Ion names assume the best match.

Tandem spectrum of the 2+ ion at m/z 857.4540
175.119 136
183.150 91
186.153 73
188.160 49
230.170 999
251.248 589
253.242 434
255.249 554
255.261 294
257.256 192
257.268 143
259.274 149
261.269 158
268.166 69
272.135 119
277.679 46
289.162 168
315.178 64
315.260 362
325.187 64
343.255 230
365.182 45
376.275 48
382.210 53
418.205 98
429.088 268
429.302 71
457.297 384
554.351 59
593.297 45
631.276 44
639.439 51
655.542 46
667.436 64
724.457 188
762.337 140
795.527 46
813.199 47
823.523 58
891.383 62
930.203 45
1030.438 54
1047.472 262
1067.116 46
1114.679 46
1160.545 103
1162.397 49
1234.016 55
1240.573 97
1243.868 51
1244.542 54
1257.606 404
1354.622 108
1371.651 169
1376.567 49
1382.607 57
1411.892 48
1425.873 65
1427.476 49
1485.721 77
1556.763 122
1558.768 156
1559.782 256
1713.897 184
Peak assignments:
- y1, 175.119
- y2, 289.162
- y3, 418.205
- y6, 762.337
- y7, 891.383
- y9, 1047.472
- y10, 1160.545
- y11, 1257.606
- y12, 1371.651
- b1, 343.255
- b2, 457.297
- b3, 554.351
- b4, 667.436
- b5, 724.457
- b6, 823.523
- y2-NH3, 272.135
- y9-NH3, 1030.438
- y11-NH3, 1240.573
- y12-NH3, 1354.622
- a1, 315.260
- a2, 429.302
- a4, 639.439
- a6, 795.527
- parent, 1713.897
- int. PIG, 268.166
- int. NPI, 325.187
- int. NPIG, 382.210
- tag ion, 230.170
Proposed sequence: (+229.16)-LNPIGVENTEENR
Conf.: secure, 99%
Molecular formula: C69[13C]4H121N20[15N]O26; Precursor error: +2.2 ppm; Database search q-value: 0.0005; From protein: Fructose-bisphosphate aldolase (A0A3Q2CGC9); Position in protein: 44-56; Observed mass: 1712.893 Da; Order not fixed by the main ion series: N8-E10

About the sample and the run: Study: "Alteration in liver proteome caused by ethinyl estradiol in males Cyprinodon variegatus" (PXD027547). The biological material was derived from Cyprinodon variegatus. Sample conditions: run type: fraction series; material: liver; sex: male; TMT mix: 5 ethinyl estradiol 100 ng/L pools and 5 solvent control (DMSO) pools; time: 7 days exposure. Digestion enzyme: trypsin. Which instrument? LTQ Orbitrap Elite.